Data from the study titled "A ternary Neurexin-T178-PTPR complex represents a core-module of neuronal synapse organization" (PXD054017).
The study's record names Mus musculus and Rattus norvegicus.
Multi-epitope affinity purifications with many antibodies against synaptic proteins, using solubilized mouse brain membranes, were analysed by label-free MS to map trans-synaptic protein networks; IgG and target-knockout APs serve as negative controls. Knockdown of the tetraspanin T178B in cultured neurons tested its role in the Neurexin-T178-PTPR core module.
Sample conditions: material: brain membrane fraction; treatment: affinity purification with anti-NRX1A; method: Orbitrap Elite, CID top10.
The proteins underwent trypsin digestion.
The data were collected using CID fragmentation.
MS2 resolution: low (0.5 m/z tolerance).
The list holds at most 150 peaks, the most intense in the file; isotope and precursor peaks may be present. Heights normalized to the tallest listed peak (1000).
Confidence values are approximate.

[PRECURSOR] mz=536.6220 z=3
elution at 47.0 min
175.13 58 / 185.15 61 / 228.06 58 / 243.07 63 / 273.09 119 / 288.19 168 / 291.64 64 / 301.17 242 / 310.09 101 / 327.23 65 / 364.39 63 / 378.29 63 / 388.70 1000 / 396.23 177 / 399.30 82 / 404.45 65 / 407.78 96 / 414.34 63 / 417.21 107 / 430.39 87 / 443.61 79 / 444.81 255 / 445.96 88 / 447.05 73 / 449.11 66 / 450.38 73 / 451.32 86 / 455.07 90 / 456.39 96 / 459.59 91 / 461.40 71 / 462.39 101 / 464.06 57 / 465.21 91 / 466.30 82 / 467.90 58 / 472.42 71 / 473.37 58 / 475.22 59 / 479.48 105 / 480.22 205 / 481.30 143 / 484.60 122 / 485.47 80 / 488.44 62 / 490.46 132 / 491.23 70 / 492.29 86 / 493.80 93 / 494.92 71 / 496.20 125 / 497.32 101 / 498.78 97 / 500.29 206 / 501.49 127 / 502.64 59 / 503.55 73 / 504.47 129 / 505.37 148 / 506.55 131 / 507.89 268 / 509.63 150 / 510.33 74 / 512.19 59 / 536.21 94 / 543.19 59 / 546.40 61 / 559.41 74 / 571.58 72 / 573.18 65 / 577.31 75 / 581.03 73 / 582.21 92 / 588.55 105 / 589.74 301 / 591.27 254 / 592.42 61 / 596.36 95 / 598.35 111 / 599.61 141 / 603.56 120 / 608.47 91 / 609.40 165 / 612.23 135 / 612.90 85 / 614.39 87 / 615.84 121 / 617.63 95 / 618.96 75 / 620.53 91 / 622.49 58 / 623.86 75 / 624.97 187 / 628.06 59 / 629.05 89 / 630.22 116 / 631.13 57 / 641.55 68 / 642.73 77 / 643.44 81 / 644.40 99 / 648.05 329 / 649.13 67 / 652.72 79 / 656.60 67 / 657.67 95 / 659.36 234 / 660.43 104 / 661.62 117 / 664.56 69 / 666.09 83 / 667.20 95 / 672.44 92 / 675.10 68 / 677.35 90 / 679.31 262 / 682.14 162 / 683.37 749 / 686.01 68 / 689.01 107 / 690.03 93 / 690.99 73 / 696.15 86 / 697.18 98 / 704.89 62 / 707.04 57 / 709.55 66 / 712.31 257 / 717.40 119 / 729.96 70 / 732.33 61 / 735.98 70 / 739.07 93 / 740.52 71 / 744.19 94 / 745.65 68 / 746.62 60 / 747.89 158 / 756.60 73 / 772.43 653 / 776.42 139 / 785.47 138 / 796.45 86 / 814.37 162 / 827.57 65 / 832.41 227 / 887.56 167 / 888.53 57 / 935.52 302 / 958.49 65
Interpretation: ALSSAPASFPPPPAAAR (0.99)
Chemical formula: C73H114N20O21; Calculated mass: 1606.8467 Da; Bond coverage: 9 of 16; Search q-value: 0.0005; Residues the ladder does not order: A1-L2, S3-A5, P6-A7, P12-A15
What each peak is: y1+ at 175.13, b2+ at 185.15, y8++ at 388.70, y9++ at 462.39, b10++ at 465.21, y6+ at 582.21, y12++ at 589.74, b7+ at 598.35, y7+ at 679.31, b15++ at 682.14, b16++ at 717.40, y8+ at 776.42, b9+ at 832.41